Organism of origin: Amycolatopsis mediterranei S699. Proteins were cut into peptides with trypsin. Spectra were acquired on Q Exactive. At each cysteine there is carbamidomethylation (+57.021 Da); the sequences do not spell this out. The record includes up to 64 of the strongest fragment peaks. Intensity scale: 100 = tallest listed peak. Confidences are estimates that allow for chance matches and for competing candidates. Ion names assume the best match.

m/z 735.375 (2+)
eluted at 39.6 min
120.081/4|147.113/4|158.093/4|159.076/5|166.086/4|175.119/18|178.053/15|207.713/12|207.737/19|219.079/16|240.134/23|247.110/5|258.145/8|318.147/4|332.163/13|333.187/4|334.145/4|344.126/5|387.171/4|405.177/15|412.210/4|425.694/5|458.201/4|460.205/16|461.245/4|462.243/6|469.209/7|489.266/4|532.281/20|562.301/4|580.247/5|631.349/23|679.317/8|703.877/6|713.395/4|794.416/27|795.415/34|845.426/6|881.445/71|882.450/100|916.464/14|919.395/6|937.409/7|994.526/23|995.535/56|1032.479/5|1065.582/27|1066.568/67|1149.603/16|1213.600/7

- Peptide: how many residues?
  Residue count: 14.

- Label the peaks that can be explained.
  - 158.093: y1-NH3
- 159.076: b2
- 175.119: y1
- 240.134: b3-H2O
- 258.145: b3
- 318.147: internal VM[+15.9949]A
- 332.163: internal M[+15.9949]AL
- 333.187: y3
- 387.171: b4-H2O
- 405.177: b4
- 458.201: b5-H2O
- 461.245: y4
- 532.281: y5
- 631.349: y6
- 794.416: y7
- 881.445: y8
- 994.526: y9

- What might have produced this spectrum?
  ASVM[+15.9949]ALSYVAQSAR (0.99)

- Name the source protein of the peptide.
  citrate synthase (unknown stereospecificity) (RAM_43385, A0A9R0UDN2), residues 125 to 138.